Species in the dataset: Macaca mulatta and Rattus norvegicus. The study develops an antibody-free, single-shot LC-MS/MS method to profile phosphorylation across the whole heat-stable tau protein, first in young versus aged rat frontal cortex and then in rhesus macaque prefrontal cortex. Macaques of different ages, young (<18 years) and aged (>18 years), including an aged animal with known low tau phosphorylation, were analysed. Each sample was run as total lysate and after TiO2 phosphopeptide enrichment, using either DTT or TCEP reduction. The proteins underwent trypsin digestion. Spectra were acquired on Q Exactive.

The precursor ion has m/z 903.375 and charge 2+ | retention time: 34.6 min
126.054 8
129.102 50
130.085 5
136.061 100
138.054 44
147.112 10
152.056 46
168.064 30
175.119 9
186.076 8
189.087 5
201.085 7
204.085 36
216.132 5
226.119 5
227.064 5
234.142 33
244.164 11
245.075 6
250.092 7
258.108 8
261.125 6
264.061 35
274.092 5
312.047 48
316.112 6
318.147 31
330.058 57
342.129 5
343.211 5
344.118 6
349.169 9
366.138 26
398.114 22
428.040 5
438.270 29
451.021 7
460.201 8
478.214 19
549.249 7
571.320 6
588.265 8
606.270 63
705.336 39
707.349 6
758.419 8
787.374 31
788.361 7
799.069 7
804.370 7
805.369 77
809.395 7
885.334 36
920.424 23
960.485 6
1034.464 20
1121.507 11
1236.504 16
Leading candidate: DGNGPEDSNSQVGAEDSK
Conf.: firm
Elemental formula: C69H108N22O35; Cleavages seen: 11 of 17; Protein: Opioid growth factor receptor (Ogfr, Q9QXY4); Residues: 464-481; Stretches of unproven order: D1-G4, P5-D7, S10-Q11
Marked peaks:
126.054 8 ?
129.102 50 y1-H2O
130.085 5 y1-NH3
136.061 100 ?
138.054 44 ?
147.112 10 y1
152.056 46 ?
168.064 30 ?
175.119 9 ?
186.076 8 ?
189.087 5 ?
201.085 7 ?
204.085 36 ?
216.132 5 y2-H2O
226.119 5 ?
227.064 5 ?
234.142 33 y2
244.164 11 ?
245.075 6 ?
250.092 7 ?
258.108 8 int(GAE)
261.125 6 ?
264.061 35 ?
274.092 5 ?
312.047 48 ?
316.112 6 int(AED)
318.147 31 ?
330.058 57 ?
342.129 5 int(PED)
343.211 5 ?
344.118 6 b4
349.169 9 y3
366.138 26 ?
398.114 22 ?
428.040 5 ?
438.270 29 ?
451.021 7 ?
460.201 8 y4-H2O
478.214 19 y4
549.249 7 y5
571.320 6 ?
588.265 8 y6-H2O
606.270 63 y6
705.336 39 y7
707.349 6 ?
758.419 8 ?
787.374 31 ?
788.361 7 ?
799.069 7 ?
804.370 7 ?
805.369 77 ?
809.395 7 ?
885.334 36 ?
920.424 23 y9
960.485 6 ?
1034.464 20 y10
1121.507 11 y11
1236.504 16 ?